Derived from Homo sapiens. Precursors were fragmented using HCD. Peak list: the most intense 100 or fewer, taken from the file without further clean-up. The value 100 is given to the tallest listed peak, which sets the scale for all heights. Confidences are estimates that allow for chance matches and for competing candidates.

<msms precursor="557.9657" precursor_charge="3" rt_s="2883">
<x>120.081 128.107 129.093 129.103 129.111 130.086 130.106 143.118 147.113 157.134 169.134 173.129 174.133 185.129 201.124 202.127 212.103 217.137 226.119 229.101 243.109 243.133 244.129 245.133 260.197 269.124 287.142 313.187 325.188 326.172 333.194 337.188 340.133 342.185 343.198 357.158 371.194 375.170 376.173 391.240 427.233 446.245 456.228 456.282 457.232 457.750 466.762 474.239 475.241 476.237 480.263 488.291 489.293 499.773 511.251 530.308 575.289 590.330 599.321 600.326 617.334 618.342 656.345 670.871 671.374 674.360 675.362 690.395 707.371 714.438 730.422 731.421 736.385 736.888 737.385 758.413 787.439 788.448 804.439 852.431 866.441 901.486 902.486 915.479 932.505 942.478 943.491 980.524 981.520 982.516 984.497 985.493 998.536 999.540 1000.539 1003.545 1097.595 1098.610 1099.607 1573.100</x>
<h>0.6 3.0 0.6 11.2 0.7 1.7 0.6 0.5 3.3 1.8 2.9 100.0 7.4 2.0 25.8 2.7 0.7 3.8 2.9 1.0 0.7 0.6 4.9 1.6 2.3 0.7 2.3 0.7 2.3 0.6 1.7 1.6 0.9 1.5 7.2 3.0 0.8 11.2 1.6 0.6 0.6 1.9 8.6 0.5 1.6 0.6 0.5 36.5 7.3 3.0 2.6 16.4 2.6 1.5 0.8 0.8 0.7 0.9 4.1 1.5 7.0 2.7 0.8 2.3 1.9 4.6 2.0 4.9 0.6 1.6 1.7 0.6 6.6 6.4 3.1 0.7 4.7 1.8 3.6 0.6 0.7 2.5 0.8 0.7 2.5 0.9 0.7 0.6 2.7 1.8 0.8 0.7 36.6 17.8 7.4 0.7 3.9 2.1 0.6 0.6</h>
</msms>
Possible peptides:
* SLMDKVPNGIEPMLK (99%)
Modifications: none
Chemical formula: C73H126N18O22S2
Precursor mass error: +1.0 ppm
Bond coverage: 12 of 14
From protein: Cullin-5 (CUL5, Q93034)
Protein positions: 298-312
Taxon: Homo sapiens
Precursor neutral mass: 1670.875 Da
Order not shown by the fragments: S1-L2, D4-K5
Fragment ions:
173.129	a2
998.536	y9
474.239	internal MDKV
201.124	b2
999.540	y9 13C
488.291	y4
375.170	internal MDK
129.103	y1-H2O
1000.539	y9 13C2
174.133	a2 13C
475.241	internal MDKV 13C
343.198	internal DKV
617.334	y5
736.385	y13++
736.888	y13++ 13C
244.129	internal DK
787.439	y7
674.360	b6
599.321	y5-H2O
1097.595	y10
217.137	internal LM-CO
147.113	y1
737.385	y13++ 13C2
202.127	b2 13C
618.342	y5 13C
981.520	y9-NH3
489.293	y4 13C
901.486	y8
260.197	y2
670.871	y12++
675.362	b6 13C
671.374	y12++ 13C
788.448	y7 13C
982.516	y9-NH3 13C
730.422	y6
130.086	y1-NH3
245.133	internal LM
376.173	internal MDK 13C
342.185	internal PML
600.326	y5-H2O 13C
499.773	y9++
229.101	internal PM
942.478	b9
656.345	b6-H2O
511.251	internal PNGIE
902.486	y8 13C
212.103	internal PN
269.124	internal PNG
575.289	b5
980.524	y9-H2O
130.106	y1-H2O 13C
391.240	y3
243.133	internal IE
731.421	y6 13C